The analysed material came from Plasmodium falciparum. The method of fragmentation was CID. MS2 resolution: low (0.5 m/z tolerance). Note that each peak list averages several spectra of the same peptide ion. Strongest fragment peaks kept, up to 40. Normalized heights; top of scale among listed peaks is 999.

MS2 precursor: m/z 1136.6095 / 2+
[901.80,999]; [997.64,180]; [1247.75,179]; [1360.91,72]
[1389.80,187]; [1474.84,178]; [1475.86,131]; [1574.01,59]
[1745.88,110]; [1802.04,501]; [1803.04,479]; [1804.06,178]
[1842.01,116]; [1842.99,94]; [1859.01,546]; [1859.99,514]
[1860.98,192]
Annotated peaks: 901.80 y16(2+) | 997.64 y9 | 1247.75 y11 | 1360.91 y12 | 1389.80 b13 | 1474.84 y13 | 1475.86 y13+i | 1574.01 y14 | 1745.88 b16 | 1802.04 y16 | 1803.04 y16+i | 1842.01 b17-NH3 | 1842.99 b17-NH3+i | 1859.01 b17 | 1859.99 b17+i
Top hit: NEAGVPMVNLLHNENIIPGIK
Confidence: 90%
Theoretical neutral mass: 2271.2045 Da
Share of listed intensity explained: 92%
Protein: Fructose-bisphosphate aldolase (FBPA, Q7KQL9)
Taxon: Plasmodium falciparum
Residues the ladder does not order: N1-V5, P6-M7, L11-H12, E14-I16, P18-K21